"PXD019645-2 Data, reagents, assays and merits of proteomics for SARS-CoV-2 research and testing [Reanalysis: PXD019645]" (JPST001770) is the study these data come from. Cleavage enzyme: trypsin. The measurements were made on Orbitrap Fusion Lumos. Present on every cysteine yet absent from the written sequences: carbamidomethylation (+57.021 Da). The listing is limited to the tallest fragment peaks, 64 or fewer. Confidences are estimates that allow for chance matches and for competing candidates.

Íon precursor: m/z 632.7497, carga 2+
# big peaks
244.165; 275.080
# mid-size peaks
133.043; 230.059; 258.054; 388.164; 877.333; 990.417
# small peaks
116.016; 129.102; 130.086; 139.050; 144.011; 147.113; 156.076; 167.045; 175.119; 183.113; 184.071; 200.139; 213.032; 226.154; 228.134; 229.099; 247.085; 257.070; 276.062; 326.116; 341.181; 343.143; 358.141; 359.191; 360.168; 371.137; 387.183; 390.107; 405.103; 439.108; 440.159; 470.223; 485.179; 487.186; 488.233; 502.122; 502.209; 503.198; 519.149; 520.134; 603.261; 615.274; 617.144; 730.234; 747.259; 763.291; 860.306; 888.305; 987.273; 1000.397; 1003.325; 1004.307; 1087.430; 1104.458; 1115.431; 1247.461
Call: CNINCDEDPK
ID confidence: confident, 99%
Alternative assignments: nothing close
Modified residues: only the fixed ones | Monoisotopic mass: 1263.4860 Da | Intensity explained: 76% | Backbone bonds with an ion: 9 of 9 | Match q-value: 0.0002 | Measured neutral mass: 1263.485 Da
Peak annotations: 129.102 -> y(1)-18; 130.086 -> y(1)-17; 133.043 -> a(1); 147.113 -> y(1); 200.139 -> NI-28 internal; 226.154 -> y(2)-18; 228.134 -> NI internal; 244.165 -> y(2); 247.085 -> a(2); 257.070 -> b(2)-18; 258.054 -> b(2)-17; 275.080 -> b(2); 276.062 -> CD internal; 341.181 -> y(3)-18; 359.191 -> y(3); 360.168 -> a(3); 371.137 -> b(3)-17; 388.164 -> b(3); 390.107 -> NCD internal; 405.103 -> CDE internal; 470.223 -> y(4)-18; 485.179 -> b(4)-17; 488.233 -> y(4); 502.209 -> b(4); 519.149 -> NCDE internal; 520.134 -> CDED internal; 603.261 -> y(5); 763.291 -> y(6); 860.306 -> y(7)-17; 877.333 -> y(7); 990.417 -> y(8); 1003.325 -> b(8)-18; 1004.307 -> b(8)-17; 1087.430 -> y(9)-17; 1104.458 -> y(9)